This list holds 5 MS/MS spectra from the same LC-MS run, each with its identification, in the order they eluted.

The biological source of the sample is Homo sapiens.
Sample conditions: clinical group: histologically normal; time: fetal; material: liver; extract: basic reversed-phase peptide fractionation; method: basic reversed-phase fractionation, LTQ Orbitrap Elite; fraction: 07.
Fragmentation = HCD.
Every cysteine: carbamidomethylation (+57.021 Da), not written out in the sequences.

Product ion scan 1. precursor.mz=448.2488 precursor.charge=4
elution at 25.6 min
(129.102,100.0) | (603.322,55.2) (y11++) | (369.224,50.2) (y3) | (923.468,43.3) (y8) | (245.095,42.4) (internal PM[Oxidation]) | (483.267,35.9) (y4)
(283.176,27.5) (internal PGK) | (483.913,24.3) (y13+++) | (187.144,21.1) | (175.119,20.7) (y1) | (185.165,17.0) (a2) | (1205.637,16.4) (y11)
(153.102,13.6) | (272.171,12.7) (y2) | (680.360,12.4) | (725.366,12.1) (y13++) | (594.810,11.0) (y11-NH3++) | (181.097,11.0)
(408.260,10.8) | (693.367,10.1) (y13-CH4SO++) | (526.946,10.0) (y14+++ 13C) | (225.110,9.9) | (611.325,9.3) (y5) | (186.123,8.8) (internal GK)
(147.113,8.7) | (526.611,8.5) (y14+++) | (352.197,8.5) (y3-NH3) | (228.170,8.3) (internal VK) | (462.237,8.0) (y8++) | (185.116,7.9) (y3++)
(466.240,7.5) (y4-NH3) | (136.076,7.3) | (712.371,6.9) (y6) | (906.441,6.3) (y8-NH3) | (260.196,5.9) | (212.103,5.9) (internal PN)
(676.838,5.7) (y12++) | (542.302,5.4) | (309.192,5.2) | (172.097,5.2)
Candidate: IVKPM[Oxidation]PGKPNTQNPPR, firm, 99%
Chemical formula: C78H132N24O22S | Theoretical neutral mass: 1788.9669 Da | Mass error: -0.4 ppm | Bond coverage: 11 of 15 | Species: Homo sapiens

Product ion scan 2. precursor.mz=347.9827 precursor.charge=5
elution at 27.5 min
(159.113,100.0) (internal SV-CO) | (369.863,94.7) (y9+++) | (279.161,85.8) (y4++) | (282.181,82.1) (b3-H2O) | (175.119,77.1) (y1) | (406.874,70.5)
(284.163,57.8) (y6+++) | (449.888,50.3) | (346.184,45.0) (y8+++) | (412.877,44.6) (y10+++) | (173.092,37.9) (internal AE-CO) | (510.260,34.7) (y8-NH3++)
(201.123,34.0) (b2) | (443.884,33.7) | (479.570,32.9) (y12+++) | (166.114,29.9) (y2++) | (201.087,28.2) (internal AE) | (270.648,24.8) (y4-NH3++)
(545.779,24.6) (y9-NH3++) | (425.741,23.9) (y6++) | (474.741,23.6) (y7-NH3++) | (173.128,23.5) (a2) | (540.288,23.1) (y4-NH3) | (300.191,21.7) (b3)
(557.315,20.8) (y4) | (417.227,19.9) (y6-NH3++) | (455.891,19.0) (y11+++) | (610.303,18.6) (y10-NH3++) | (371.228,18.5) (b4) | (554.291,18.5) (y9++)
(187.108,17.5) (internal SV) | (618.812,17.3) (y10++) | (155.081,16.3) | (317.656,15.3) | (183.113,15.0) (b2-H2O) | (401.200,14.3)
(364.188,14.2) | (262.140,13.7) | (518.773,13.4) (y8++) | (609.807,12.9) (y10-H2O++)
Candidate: LSVAEEAADRHPERR, firm, 99%
Chemical formula: C71H118N26O25 | Theoretical neutral mass: 1734.8761 Da | Mass error: +0.6 ppm | Bond coverage: 10 of 14 | Species: Homo sapiens

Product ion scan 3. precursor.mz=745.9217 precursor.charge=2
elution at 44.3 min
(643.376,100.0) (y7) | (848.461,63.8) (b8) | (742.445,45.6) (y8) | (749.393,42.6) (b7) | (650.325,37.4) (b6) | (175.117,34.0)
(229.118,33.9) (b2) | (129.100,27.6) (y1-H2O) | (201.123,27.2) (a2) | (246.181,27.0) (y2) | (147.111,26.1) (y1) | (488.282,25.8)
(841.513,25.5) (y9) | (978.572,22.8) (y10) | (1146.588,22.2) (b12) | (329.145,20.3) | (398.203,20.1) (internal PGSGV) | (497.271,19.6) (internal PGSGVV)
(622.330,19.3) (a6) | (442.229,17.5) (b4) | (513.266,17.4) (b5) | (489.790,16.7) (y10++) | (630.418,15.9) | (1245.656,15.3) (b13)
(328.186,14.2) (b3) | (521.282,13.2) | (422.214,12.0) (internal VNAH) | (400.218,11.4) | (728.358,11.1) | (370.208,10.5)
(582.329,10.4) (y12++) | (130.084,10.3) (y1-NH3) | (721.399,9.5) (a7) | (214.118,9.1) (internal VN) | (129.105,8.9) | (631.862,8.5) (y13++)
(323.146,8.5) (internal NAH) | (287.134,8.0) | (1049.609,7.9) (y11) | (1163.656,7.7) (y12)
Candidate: DLVNAHVVPGSGVVK, firm, 99%
Chemical formula: C66H111N19O20 | Theoretical neutral mass: 1489.8253 Da | Mass error: +2.4 ppm | Bond coverage: 10 of 14 | Species: Homo sapiens

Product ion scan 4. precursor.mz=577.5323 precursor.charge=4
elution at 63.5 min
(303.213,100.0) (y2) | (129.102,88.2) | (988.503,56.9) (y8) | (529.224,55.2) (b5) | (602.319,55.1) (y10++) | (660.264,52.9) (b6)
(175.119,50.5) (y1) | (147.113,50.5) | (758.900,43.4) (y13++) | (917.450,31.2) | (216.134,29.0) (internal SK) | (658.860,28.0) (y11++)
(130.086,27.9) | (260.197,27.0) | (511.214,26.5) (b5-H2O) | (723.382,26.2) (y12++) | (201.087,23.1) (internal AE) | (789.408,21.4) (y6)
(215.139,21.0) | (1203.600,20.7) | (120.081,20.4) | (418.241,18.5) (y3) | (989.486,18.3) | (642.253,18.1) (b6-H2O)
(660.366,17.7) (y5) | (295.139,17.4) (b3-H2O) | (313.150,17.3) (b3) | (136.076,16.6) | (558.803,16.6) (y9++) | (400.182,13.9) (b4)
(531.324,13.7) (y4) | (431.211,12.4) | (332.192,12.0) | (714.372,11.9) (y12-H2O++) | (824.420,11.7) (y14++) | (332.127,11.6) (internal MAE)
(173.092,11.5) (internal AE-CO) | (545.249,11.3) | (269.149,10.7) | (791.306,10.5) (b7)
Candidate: PSQSEMMAEISKAQEEIDKR, firm, 99%
Chemical formula: C94H159N27O36S2 | Theoretical neutral mass: 2306.0882 Da | Mass error: +5.1 ppm | Bond coverage: 16 of 19 | Species: Homo sapiens

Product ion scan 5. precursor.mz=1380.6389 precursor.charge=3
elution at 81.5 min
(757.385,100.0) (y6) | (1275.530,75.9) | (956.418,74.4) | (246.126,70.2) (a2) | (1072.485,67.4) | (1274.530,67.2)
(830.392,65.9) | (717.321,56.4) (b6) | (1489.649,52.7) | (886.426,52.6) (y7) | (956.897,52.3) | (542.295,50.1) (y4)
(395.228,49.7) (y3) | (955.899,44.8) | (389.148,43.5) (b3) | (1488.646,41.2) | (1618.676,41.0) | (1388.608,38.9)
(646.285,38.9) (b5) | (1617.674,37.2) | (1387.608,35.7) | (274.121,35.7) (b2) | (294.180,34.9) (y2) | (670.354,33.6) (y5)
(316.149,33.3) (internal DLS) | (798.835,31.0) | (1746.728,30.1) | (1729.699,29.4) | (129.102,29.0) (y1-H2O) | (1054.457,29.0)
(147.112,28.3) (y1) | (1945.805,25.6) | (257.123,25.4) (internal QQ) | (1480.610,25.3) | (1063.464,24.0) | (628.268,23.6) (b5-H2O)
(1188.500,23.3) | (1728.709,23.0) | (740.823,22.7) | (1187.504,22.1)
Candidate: CLDKEALKDEYDDLSDLTAAQQETLSDWESQFTFK, good, 90%
Chemical formula: C180H271N43O67S | Theoretical neutral mass: 4138.8841 Da | Mass error: +2.6 ppm | Bond coverage: 11 of 34 | Species: Homo sapiens